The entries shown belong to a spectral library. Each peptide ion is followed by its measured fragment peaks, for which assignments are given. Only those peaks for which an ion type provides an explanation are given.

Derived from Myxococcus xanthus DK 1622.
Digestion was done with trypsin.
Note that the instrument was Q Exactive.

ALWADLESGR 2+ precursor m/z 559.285
```
84.0450/8 <immonium E-H2O>
86.0971/100 <immonium L/I>
102.0555/5 <immonium E>
112.0869/2 <immonium R-NH3>
157.1335/40 <a2+>
158.0929/5 <y1-NH3+>
159.0916/80 <immonium W>
175.1190/13 <y1+>
185.1284/13 <b2+>
201.1228/12 <internal DL-CO>
229.1180/2 <internal DL>
230.1282/7 <internal WA-CO>
232.1401/2 <y2+>
258.1231/5 <internal WA>
319.1731/14 <y3+>
371.2080/6 <b3+>
373.1492/2 <internal WAD>
448.2153/8 <y4+>
458.7106/5 <y8-NH3++>
561.2982/20 <y5+>
676.3254/31 <y6+>
747.3660/49 <y7+>
933.4432/20 <y8+>
```
P(correct): 0.99

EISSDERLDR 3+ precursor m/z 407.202
```
86.0972/37 <immonium L/I>
102.0555/15 <a1+>
112.0873/4 <immonium R-NH3>
147.0763/5 <internal SS-CO>
157.0607/3 <internal SS-H2O>
158.0927/3 <y1-NH3+>
175.0715/5 <internal SS>
175.1190/34 <y1+>
183.1128/1 <internal IS-H2O>
201.1230/1 <internal IS>
215.1391/20 <a2+>
225.1230/8 <b2-H2O+>
243.1337/2 <b2+>
280.1692/9 <y4++>
290.1454/2 <y2+>
312.1565/2 <b3-H2O+>
335.6846/4 <y5-H2O++>
344.6903/58 <y5++>
402.2042/10 <y6++>
403.2296/4 <y3+>
445.7197/21 <y7++>
480.2306/7 <y8-H2O++>
489.2360/100 <y8++>
514.2623/3 <internal DERL>
542.3035/2 <y4-NH3+>
545.7792/2 <y9++>
671.3463/2 <y5-NH3+>
786.3730/4 <y6-NH3+>
```
P(correct): 0.99

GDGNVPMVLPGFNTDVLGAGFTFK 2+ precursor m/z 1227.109
```
172.0720/3 <internal GN>
197.1285/2 <internal VP>
201.1052/6 <internal PM-CO>
229.1004/21 <internal PM>
271.1403/2 <internal GNV>
326.1088/3 <b4-H2O+>
328.1689/46 <internal VPM>
344.1195/13 <b4+>
415.1923/13 <a5+>
426.1593/18 <b5-NH3+>
441.2541/17 <internal PMVL>
443.1887/21 <b5+>
540.2391/3 <b6+>
599.3162/7 <y5+>
632.2641/5 <internal PGFNTD>
654.2580/5 <b7-NH3+>
670.3518/2 <y6+>
671.2799/6 <b7+>
727.3763/16 <y7+>
742.3560/5 <a8+>
753.3307/3 <b8-NH3+>
770.3486/10 <b8+>
785.9055/8 <y15++>
840.4553/10 <y8+>
842.4431/5 <y16++>
865.4204/4 <b9-H2O+>
883.4327/14 <b9+>
939.5286/11 <y9+>
1006.0239/3 <y19++>
1006.5190/5 <y19++ M+1>
1054.5619/2 <y10+>
1155.6273/6 <y11+>
1269.6350/7 <y12+>
1473.7338/7 <y14+>
1552.7841/5 <y15-H2O+>
1553.7728/7 <y15-NH3+>
1570.7902/100 <y15+>
1666.8361/3 <y16-NH3+>
1683.8815/24 <y16+>
1782.9661/5 <y17+>
2011.0536/24 <y19+>
```
P(correct): 0.99